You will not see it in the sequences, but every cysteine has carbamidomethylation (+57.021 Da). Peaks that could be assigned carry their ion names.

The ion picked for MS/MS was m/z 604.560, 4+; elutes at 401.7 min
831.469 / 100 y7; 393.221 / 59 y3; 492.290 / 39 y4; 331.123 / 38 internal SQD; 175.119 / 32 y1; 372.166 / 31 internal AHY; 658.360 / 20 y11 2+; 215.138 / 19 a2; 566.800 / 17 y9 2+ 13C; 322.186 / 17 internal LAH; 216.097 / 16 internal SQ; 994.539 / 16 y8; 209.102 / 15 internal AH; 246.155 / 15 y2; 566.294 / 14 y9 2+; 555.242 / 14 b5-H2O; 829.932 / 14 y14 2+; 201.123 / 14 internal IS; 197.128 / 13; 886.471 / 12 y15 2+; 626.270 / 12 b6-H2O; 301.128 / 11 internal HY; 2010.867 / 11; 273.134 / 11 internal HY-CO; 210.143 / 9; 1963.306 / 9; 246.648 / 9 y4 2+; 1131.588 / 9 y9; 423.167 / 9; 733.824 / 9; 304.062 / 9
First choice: EISQDALDDILAHYPEIVFAR, 0.99
Mods: none
Elemental formula: C109H167N27O35
Explained intensity: 89%
Protein match: Sodium/potassium-transporting ATPase subunit alpha (TRIADDRAFT_63163, B3RIH3)
Precursor neutral mass: 2414.211 Da

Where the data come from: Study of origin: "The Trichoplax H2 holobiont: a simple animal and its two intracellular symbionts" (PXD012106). Sample origin: Trichoplax sp. H2. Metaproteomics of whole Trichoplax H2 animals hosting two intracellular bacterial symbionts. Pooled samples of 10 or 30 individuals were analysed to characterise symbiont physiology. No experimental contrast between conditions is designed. Recorded for this sample: material: whole animals. Proteins were digested with trypsin. Mass spectrometer Q Exactive, fragmentation HCD.